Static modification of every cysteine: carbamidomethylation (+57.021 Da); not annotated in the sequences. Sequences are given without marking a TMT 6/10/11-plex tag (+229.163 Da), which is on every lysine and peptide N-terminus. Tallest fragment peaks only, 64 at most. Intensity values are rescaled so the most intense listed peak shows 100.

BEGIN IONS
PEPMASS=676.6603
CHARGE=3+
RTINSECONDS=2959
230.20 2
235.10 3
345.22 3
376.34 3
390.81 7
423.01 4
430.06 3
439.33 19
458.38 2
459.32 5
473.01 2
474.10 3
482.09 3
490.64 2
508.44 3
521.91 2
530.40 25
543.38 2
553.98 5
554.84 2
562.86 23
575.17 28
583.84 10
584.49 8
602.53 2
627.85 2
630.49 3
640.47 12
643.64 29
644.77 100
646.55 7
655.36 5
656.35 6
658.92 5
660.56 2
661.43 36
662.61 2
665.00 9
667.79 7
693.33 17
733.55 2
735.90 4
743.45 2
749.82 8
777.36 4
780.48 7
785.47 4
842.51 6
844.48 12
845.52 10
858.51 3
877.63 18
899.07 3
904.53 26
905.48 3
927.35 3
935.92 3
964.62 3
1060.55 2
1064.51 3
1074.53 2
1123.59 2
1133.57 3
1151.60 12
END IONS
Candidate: DETVS[+27.9949]DCSPHIANIGR (prob. 80%)
Neutral mass: 2026.959 Da
Labelled peaks: 459.32: y(4), 530.40: y(5), 643.64: y(6), 780.48: y(7), 390.81: y(7)++, 877.63: y(8), 439.33: y(8)++, 964.62: y(9), 562.86: y(10)++, 904.53: b(6), 1064.51: b(7), 1151.60: b(8), 693.33: b(10)++, 749.82: b(11)++, 785.47: b(12)++, 899.07: b(14)++, 656.35: b(4)-H2O, 1133.57: b(8)-H2O, 905.48: b(6) isotope

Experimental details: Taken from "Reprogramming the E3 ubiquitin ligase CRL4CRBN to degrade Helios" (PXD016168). Sample source (organism): Homo sapiens. Sample details: run type: fraction series; strain: Jurkat; material: cells; health: T-cell acute lymphoblastic leukemia cell line; time: 4 hours; tmt channels: vehicle (DMSO) x3, ALV1 1 µM, ALV2 1 µM; fraction: 18. Protease for the digest: trypsin. Fragment spectra were generated by CID and measured on Orbitrap Fusion Lumos. Fragment tolerance: 0.5 m/z.